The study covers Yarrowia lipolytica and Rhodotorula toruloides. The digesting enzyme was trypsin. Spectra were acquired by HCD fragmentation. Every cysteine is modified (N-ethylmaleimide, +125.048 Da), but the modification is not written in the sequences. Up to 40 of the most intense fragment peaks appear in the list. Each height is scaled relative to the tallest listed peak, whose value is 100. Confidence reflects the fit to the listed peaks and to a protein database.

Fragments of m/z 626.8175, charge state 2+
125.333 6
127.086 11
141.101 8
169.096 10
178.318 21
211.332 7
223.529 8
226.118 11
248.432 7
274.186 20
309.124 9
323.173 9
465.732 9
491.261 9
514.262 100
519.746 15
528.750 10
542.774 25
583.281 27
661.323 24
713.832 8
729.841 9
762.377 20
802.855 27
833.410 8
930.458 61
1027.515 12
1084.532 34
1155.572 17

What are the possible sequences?
PAGPPATPTNSSR
ID confidence: 0.99
Lower-ranked matches: none close

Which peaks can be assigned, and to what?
[(141.101, "a2"), (169.096, "b2"), (226.118, "b3"), (323.173, "b4"), (465.732, "y9++"), (491.261, "b6"), (514.262, "y10++"), (542.774, "y11++"), (661.323, "y6"), (762.377, "y7"), (833.410, "y8"), (930.458, "y9"), (1027.515, "y10"), (1084.532, "y11"), (1155.572, "y12")]